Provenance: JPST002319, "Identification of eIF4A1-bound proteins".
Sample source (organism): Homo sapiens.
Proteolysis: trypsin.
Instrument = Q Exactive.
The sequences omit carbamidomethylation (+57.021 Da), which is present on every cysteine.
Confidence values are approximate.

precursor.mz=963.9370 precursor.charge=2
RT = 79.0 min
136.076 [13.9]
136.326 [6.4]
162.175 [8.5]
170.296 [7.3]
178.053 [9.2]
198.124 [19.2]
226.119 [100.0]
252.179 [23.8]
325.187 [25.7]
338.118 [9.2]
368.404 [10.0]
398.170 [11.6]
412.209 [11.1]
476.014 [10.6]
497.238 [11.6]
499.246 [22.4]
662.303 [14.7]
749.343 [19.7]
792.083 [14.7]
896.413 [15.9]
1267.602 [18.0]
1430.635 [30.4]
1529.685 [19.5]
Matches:
#1 GDPQVYEELFSYSCPK(+8) (99%)
Elemental formula: C80[13C]6H123N17[15N]2O29S | Precursor error: -0.1 ppm | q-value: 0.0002 | Organism: Homo sapiens
Peak annotations:
int PQ 226.119
y11 1430.635
int PQV 325.187
y2 252.179
y4 499.246
y6 749.343
y12 1529.685
int PQ-CO 198.124
y7 896.413
y5 662.303
Imm-Y 136.076
b4 398.170
b5 497.238
y3 412.209